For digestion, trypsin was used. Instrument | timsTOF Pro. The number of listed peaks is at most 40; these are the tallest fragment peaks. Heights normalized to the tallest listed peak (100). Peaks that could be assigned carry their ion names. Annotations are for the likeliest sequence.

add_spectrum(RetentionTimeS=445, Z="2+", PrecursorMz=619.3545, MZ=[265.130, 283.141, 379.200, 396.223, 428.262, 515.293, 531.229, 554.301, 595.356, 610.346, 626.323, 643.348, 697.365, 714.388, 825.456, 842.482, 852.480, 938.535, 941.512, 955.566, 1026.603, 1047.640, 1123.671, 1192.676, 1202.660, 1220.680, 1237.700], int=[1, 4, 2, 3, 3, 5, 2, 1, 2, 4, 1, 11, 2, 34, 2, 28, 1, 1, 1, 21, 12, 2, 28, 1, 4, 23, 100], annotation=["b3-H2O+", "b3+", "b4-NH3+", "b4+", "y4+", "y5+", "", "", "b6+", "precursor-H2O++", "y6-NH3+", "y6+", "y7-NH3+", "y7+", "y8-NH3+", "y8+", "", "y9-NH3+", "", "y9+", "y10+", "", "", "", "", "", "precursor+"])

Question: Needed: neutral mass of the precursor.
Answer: It is 1236.694 Da, since (m/z − 1.00728) × 2 gives that value.

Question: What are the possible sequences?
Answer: NPALKAQSGPVR [99%]

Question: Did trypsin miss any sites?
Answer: Cleavage did not occur after K5; the total is 1.

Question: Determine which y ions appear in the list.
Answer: y4, y5, y6, y7, y8, y9 and y10.

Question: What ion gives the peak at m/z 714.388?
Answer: Identity of m/z 714.388: y7+ - the last 7 residues (AQSGPVR), charge 1+.

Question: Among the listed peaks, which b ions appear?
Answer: b3, b4 and b6.